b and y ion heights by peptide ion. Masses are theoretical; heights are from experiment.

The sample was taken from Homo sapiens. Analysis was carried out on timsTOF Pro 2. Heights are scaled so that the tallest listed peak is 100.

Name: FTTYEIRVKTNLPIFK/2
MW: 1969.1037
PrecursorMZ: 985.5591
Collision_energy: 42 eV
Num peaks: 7
294.181 36 y2
407.265 19 y3
504.318 100 y4
617.402 30 y5
1239.673 24 b10
1466.800 22 b12
1676.937 7 b14

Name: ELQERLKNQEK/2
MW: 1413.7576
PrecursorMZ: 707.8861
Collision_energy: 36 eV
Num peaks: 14
243.134 99 b2
276.155 77 y2
371.193 60 b3
404.214 68 y3
500.235 66 b4
656.336 100 b5
769.420 41 b6
897.515 70 b7
915.537 77 y7
1011.558 73 b8
1044.580 72 y8
1139.617 51 b9
1172.638 80 y9
1268.659 53 b10

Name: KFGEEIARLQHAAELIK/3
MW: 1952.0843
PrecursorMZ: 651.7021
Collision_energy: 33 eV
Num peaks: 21
260.197 26 y2
276.171 22 b2
333.192 40 b3
373.281 40 y3
462.235 32 b4
502.324 16 y4
586.825 40 b10++
625.372 31 y11++
655.354 45 b11++
681.914 28 y12++
690.873 33 b12++
704.361 38 b6
726.391 44 b13++
746.436 54 y13++
790.913 58 b14++
810.957 25 y14++
839.468 88 y15++
847.455 26 b15++
903.997 47 b16++
913.002 100 y16++
1022.599 27 y9

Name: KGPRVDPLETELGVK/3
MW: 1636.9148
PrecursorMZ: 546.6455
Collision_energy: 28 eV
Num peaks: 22
327.190 100 b6++
375.716 53 b7++
416.287 51 y4
432.259 58 b8++
493.282 42 y9++
496.780 59 b9++
545.329 27 y5
547.304 82 b10++
611.825 42 b11++
646.377 53 y6
653.373 63 b6
668.367 29 b12++
696.878 58 b13++
726.906 61 y13++
746.412 46 b14++
750.426 33 b7
755.417 73 y14++
775.420 65 y7
863.510 38 b8
888.504 32 y8
985.556 29 y9
1392.748 30 b13

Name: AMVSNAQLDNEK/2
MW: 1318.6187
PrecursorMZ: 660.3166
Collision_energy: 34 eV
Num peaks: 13
302.153 48 b3
389.185 45 b4
390.198 60 y3
503.228 55 b5
505.225 62 y4
574.265 82 b6
618.309 41 y5
702.324 59 b7
746.368 100 y6
817.405 58 y7
931.448 59 y8
1018.480 35 y9
1117.548 58 y10

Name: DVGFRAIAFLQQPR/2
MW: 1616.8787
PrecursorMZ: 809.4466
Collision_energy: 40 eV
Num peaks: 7
272.172 100 y2
528.289 75 y4
575.294 75 b5
859.478 69 y7
1090.604 51 b10
1218.663 70 b11
1346.722 65 b12

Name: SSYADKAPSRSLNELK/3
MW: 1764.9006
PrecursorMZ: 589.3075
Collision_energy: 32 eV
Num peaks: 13
338.135 47 b3
557.814 42 y10++
621.862 41 y11++
652.294 32 b6
679.375 68 y12++
689.341 38 b13++
714.894 50 y13++
723.331 23 b7
753.863 10 b14++
796.426 72 y14++
810.405 100 b15++
1043.584 51 y9
1114.621 25 y10

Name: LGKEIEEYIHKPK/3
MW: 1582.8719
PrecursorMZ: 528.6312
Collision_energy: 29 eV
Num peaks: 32
244.166 38 y2
255.163 36 y4++
311.705 34 y5++
335.692 28 b6++
372.261 35 y3
393.237 29 y6++
400.213 35 b7++
428.250 39 b4
457.758 31 y7++
481.745 27 b8++
509.319 74 y4
522.280 33 y8++
538.287 27 b9++
541.334 29 b5
578.822 33 y9++
606.817 32 b10++
622.404 37 y5
643.343 40 y10++
670.377 31 b6
670.864 44 b11++
707.390 25 y11++
719.390 25 b12++
735.901 100 y12++
785.467 24 y6
799.420 22 b7
914.509 22 y7
962.483 30 b8
1043.552 26 y8
1075.567 12 b9
1156.636 13 y9
1212.626 24 b10
1285.679 27 y10

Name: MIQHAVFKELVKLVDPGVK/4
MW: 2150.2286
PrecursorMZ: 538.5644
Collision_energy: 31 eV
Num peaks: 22
400.255 100 y4
477.803 30 y9++
510.249 28 b4
515.282 31 y5
542.784 41 b9++
581.286 21 b5
598.866 31 y11++
599.326 33 b10++
614.351 15 y6
648.860 20 b11++
680.355 12 b6
727.435 36 y7
736.448 22 y13++
769.450 19 b13++
821.501 24 y15++
827.423 20 b7
855.530 29 y8
890.030 36 y16++
953.535 34 b17++
954.059 28 y17++
954.598 17 y9
955.518 20 b8

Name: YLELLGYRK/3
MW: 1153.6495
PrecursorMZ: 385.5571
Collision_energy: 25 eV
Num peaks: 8
318.695 52 y5++
439.758 71 y7++
466.277 34 y3
496.300 66 y8++
523.299 49 y4
636.383 100 y5
749.467 34 y6
878.509 29 y7

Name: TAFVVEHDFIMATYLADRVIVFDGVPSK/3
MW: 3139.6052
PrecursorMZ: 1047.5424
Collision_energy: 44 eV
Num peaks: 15
331.198 66 y3
419.229 65 b4
487.287 35 y5
518.297 53 b5
608.856 100 y11++
758.430 30 y14++
848.451 32 y8
899.426 52 b8
991.524 36 y18++
1048.066 5 y19++
1179.114 78 y21++
1247.644 51 y22++
1270.156 43 b22++
1312.165 42 y23++
1327.670 23 b23++